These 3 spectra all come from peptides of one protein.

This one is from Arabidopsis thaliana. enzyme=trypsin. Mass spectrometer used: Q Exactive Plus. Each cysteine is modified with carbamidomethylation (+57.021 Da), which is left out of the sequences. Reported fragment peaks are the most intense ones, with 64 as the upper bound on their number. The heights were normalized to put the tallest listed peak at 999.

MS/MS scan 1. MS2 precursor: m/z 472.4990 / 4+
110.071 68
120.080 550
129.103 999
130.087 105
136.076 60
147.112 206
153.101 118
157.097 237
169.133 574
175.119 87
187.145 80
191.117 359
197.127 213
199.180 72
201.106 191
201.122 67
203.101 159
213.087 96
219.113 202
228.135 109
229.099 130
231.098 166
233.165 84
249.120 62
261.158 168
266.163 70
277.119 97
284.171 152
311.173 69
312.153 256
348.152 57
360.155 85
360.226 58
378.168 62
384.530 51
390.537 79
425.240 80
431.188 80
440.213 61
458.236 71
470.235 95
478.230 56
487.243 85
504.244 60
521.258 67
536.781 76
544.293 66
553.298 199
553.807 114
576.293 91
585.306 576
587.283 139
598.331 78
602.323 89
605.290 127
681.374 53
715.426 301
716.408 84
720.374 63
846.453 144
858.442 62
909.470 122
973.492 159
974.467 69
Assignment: GVAFETIPVDLM[+15.9949]KGEHK
Confidence in the match: 99%
Fragment assignments:
- Imm-H, 110.071
- Imm-F, 120.080
- a2, 129.103
- y1-NH3, 130.087
- y1, 147.112
- b2, 157.097
- internal PV-CO, 169.133
- internal AF-CO, 191.117
- internal PV, 197.127
- internal ET-CO, 203.101
- internal ET-H2O, 213.087
- internal AF, 219.113
- b3, 228.135
- internal ET, 231.098
- y2-H2O, 266.163
- internal FE, 277.119
- y2, 284.171
- internal PVD, 312.153
- internal AFE, 348.152
- internal FET-H2O, 360.155
- internal FET, 378.168
- y10+++, 390.537
- internal IPVD, 425.240
- y4, 470.235
- y8-H2O++, 478.230
- y8++, 487.243
- b5, 504.244
- y9++, 536.781
- y10-H2O++, 576.293
- y10++, 585.306
- b6-H2O, 587.283
- y5, 598.331
- b6, 605.290
- y7, 858.442
- y8, 973.492

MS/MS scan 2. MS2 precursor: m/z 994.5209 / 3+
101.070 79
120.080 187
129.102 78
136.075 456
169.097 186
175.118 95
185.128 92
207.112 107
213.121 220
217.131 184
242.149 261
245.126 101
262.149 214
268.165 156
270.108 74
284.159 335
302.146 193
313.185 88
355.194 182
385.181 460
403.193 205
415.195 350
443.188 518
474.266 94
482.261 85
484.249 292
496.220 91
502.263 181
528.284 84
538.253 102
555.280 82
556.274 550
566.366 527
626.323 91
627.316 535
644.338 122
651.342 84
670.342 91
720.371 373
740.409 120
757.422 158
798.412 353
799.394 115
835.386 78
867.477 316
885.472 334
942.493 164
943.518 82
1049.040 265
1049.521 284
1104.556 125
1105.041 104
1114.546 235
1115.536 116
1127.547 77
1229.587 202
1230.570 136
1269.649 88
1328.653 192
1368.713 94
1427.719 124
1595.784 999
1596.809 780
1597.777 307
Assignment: QPAYLALQPFGTVPAVVDGDYKIFESR
Confidence in the match: 99%
Fragment assignments:
- a1, 101.070
- Imm-F, 120.080
- Imm-Y, 136.075
- internal PA, 169.097
- y1, 175.118
- internal LA, 185.128
- internal LQ, 242.149
- y2-NH3, 245.126
- y2, 262.149
- internal VPA, 268.165
- internal ALQ, 313.185
- internal GTVP, 355.194
- internal PFGT, 403.193
- b4-NH3, 443.188
- internal PAVVD, 482.261
- internal PFGTV, 502.263
- y4, 538.253
- b5-NH3, 556.274
- b6-H2O, 626.323
- b6-NH3, 627.316
- b6, 644.338
- y5, 651.342
- b7-NH3, 740.409
- b7, 757.422
- y14++, 798.412
- b8-H2O, 867.477
- b8, 885.472
- y7, 942.493
- y19++, 1049.040
- y20-NH3++, 1104.556
- y9, 1114.546
- y10, 1229.587
- b12-H2O, 1269.649
- y11, 1328.653
- b13-H2O, 1368.713
- y12, 1427.719
- y14, 1595.784

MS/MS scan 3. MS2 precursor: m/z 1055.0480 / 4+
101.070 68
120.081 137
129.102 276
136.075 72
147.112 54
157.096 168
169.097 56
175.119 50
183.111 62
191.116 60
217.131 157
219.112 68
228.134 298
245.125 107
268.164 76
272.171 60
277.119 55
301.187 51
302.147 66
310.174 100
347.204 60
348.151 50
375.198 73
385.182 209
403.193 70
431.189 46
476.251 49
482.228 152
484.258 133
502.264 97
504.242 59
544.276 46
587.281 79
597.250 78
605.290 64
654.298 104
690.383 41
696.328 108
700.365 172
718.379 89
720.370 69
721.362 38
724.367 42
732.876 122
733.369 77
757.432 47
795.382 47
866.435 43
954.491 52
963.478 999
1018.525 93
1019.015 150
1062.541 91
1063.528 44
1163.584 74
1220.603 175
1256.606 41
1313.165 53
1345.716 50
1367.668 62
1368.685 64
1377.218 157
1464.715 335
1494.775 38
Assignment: GVAFETIPVDLM[+15.9949]KGEHKQPAYLALQPFGTVPAVVDGDYK
Confidence in the match: 99%
Fragment assignments:
- Imm-Q, 101.070
- Imm-F, 120.081
- a2, 129.102
- Imm-Y, 136.075
- y1, 147.112
- b2, 157.096
- internal PA, 169.097
- internal AF-CO, 191.116
- internal AF, 219.112
- b3, 228.134
- internal VPA, 268.164
- internal FE, 277.119
- internal PFG, 302.147
- y2, 310.174
- a4, 347.204
- internal AFE, 348.151
- b4, 375.198
- internal PFGT, 403.193
- a5, 476.251
- y4, 482.228
- internal PFGTV, 502.264
- b5, 504.242
- b6-H2O, 587.281
- y5, 597.250
- b6, 605.290
- a7, 690.383
- y6, 696.328
- b7-H2O, 700.365
- b7, 718.379
- y14-NH3++, 724.367
- y14++, 732.876
- y7, 795.382
- y8, 866.435
- y9, 963.478
- y19-NH3++, 1018.525
- y10, 1062.541
- y29+++, 1063.528
- y11, 1163.584
- y12, 1220.603
- b24++, 1313.165
- y13, 1367.668
- b25-NH3++, 1368.685
- b25++, 1377.218
- y14, 1464.715

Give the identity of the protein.
Glutathione S-transferase F9 (GSTF9, O80852).

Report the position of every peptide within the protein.
GVAFETIPVDLMKGEHK (24-40), GVAFETIPVDLMKGEHKQPAYLALQPFGTVPAVVDGDYK (24-62), QPAYLALQPFGTVPAVVDGDYKIFESR (41-67).

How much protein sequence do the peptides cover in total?
That is 44 of 215 residues, so 20%.